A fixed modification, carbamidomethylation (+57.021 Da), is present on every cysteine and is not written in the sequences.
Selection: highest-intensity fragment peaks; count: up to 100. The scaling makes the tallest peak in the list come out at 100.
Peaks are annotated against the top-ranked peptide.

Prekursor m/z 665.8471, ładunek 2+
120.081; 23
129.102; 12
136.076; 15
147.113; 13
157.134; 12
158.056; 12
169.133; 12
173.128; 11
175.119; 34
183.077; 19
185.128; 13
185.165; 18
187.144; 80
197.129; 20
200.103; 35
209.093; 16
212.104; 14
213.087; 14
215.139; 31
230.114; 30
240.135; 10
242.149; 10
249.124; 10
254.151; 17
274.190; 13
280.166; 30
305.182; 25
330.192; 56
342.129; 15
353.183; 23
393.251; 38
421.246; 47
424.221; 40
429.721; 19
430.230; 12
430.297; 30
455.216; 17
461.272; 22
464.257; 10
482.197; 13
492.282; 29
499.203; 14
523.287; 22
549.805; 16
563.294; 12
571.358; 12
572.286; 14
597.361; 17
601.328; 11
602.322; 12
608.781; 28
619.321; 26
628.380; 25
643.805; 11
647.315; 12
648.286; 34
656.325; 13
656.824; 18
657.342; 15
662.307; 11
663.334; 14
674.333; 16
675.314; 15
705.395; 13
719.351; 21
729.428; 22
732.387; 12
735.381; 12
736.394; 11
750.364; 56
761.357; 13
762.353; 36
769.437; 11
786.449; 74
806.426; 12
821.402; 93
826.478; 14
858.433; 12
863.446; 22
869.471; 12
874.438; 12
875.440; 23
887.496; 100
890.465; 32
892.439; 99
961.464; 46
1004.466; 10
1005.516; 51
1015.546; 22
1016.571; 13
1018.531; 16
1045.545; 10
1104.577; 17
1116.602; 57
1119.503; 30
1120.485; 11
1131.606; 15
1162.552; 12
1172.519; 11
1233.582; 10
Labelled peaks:
y1	147.11
y3	305.18
y5	461.27
y7	663.33
y8	750.36
y9	821.40
y10	892.44
y11	1005.52
y13++	601.33
y1-H2O	129.10
y10-H2O	874.44
b2-H2O	209.09
b4-H2O	421.25
b5-H2O	492.28
parent-NH3++	657.34
internal AAS-H2O	212.10
internal AAS	230.11
Peptide call: EPVLAASSDGVGTK [0.99]
Modified residues: none
Elemental formula: C56H95N15O22
Precursor mass error: +1.5 ppm
Matched intensity: 24%
Backbone bonds with an ion: 9 of 13
From protein: Phosphoribosylformylglycinamidine cyclo-ligase (purM, I6Y4V6)
Position in protein: 67-80
Species: Mycobacterium tuberculosis
Order not shown by the fragments: P2-V3, S8-D9, G10-V11, G12-T13
Likely also present: TITQTGTGPTVVR (2+, m/z 665.87): y1 175.12, b2 215.14, y2 274.19, y5 571.36, y6 628.38, y7 729.43, y8 786.45, y9 887.50, y11 1116.60

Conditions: The sample analysed here came from Mycobacterium tuberculosis H37Rv. Proteins were cut into peptides with trypsin. Note that the instrument was Orbitrap Eclipse.